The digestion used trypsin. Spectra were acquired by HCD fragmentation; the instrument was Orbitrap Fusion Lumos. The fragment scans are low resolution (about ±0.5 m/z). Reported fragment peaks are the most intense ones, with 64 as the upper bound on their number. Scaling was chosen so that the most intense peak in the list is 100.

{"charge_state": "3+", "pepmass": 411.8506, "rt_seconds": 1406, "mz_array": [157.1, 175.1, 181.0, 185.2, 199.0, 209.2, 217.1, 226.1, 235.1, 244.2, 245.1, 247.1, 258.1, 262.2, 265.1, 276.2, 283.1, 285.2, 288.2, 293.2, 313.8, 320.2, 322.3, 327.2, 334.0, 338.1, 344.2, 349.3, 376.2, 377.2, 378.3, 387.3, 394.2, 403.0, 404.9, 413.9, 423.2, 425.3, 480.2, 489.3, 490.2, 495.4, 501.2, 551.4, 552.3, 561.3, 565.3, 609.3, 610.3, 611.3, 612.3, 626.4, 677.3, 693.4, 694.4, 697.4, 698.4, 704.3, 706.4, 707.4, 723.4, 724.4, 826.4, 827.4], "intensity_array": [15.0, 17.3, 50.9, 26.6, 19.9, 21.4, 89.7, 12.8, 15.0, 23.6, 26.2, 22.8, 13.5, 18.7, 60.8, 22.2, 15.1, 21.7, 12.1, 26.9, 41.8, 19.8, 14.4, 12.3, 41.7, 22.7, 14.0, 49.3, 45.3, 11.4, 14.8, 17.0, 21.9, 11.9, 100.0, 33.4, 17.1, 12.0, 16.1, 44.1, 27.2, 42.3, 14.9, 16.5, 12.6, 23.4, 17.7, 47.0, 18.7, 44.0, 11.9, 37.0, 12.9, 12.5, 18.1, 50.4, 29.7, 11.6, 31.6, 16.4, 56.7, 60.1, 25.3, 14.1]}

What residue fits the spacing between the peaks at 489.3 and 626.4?
For a gap of 137.1, the match is histidine (H), with residue mass 137.1.

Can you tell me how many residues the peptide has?
Residues: 10.

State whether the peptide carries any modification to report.
None to report.

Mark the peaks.
y(2) = 262.2; y(3) = 376.2; y(4) = 489.3; y(5) = 626.4; y(5) 2+ = 313.8; y(6) = 697.4; y(6) 2+ = 349.3; y(7) = 826.4; y(7) 2+ = 413.9; y(8) 2+ = 495.4; a(2) = 217.1; y(3) isotope = 377.2; y(6) isotope = 698.4; y(7) isotope = 827.4

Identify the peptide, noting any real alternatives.
DEYEAHINDK
ID confidence: 0.99
Not ruled out: n/a

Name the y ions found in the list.
y2, y3, y4, y5, y6, y7 and y8.

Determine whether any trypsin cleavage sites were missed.
None present.

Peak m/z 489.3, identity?
The signal at m/z 489.3 corresponds to y(4), namely the last 4 residues (INDK), charge 1+.